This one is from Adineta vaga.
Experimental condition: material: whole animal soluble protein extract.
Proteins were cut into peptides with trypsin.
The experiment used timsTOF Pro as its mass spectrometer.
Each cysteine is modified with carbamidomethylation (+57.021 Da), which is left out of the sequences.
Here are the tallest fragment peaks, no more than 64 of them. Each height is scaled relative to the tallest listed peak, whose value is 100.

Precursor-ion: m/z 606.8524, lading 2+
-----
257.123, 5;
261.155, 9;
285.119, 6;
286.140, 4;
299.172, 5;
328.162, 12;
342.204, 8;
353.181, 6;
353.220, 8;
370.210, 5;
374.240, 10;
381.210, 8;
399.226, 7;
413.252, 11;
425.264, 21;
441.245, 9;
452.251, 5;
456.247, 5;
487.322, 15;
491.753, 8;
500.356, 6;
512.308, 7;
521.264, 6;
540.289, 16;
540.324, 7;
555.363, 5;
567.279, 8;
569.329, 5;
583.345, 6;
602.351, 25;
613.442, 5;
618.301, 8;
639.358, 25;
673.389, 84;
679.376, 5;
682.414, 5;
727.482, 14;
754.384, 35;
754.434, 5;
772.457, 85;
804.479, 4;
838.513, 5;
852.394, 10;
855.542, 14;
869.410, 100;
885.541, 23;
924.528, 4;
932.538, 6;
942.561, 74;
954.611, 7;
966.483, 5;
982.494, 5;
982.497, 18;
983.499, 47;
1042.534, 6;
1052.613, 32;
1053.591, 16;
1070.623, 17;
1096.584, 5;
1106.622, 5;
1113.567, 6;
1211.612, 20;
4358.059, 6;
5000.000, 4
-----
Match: AAQGLVADLLNK - secure, 99%
Bonds covered: 9 of 11 | Precursor neutral mass: 1211.690 Da
Interpreted peaks: 257.123 AQG internal; 261.155 y2; 286.140 VAD internal; 299.172 QGL internal; 328.162 b4; 370.210 AQGL internal; 374.240 y3; 399.226 LVAD internal; 413.252 a5; 441.245 b5; 456.247 DLLN internal; 487.322 y4; 602.351 y5; 673.389 y6; 772.457 y7; 885.541 y8; 942.561 y9; 1052.613 y10-H2O; 1053.591 y10-NH3; 1070.623 y10
Probable second peptide in the scan: DLIDDVDHLR, charge 2, m/z 605.81; its peaks: 342.204 b3; 425.264 y3; 540.289 y4; 639.358 y5; 754.384 y6; 869.410 y7; 982.497 y8